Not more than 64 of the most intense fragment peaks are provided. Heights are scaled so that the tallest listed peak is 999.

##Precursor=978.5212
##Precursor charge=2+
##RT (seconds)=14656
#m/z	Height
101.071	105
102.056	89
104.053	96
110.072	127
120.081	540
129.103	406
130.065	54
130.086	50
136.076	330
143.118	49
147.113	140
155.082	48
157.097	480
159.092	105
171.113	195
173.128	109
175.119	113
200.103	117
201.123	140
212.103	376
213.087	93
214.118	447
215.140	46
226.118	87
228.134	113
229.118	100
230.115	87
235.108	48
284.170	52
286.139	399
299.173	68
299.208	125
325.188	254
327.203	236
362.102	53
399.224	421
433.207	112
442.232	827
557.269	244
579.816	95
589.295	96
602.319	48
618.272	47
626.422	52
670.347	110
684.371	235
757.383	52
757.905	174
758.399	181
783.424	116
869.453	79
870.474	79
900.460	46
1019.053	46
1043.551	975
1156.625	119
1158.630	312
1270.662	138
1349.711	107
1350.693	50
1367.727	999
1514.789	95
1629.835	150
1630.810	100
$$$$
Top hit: (carb)-LGLDFPNLPYLIDGTHK
ID confidence: high, 99%
Chemical formula: C91H138N22O26
Theoretical neutral mass: 1955.0153 Da
Precursor mass error: +6.4 ppm
Protein match: Glutathione S-transferase Mu 2 (GSTM2, P28161)
Position in protein: 53-69
Species: Homo sapiens
Measured neutral mass: 1955.028 Da
Order taken from the database: P9-Y10, G14-T15
Assignments:
* 147.113 = y1+
* 284.170 = y2+
* 557.269 = y5+
* 670.347 = y6+
* 783.424 = y7+
* 1043.551 = y9+
* 1156.625 = y10+
* 1270.662 = y11+
* 1367.727 = y12+
* 684.371 = y12++
* 757.905 = y13++
* 1629.835 = y14+
* 900.460 = y16++
* 157.097 = b1+
* 214.118 = b2+
* 327.203 = b3+
* 442.232 = b4+
* 589.295 = b5+
* 1514.789 = b13+
* 130.086 = y1-NH3+
* 1349.711 = y12-H2O+
* 1350.693 = y12-NH3+
* 129.103 = a1+
* 299.208 = a3+
* 143.118 = GL-CO internal
* 171.113 = GL internal
* 201.123 = LD-CO internal
* 212.103 = PN internal
* 228.134 = NL internal
* 229.118 = LD internal
* 286.139 = GLD internal
* 325.188 = PNL internal
* 399.224 = LIDG internal
* 433.207 = GLDF internal
* 602.319 = PYLID internal
* 110.072 = imm(H)
* 120.081 = imm(F)
* 136.076 = imm(Y)

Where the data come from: Source species: Homo sapiens. Enzymatic digestion was performed using trypsin. Fragmentation: HCD.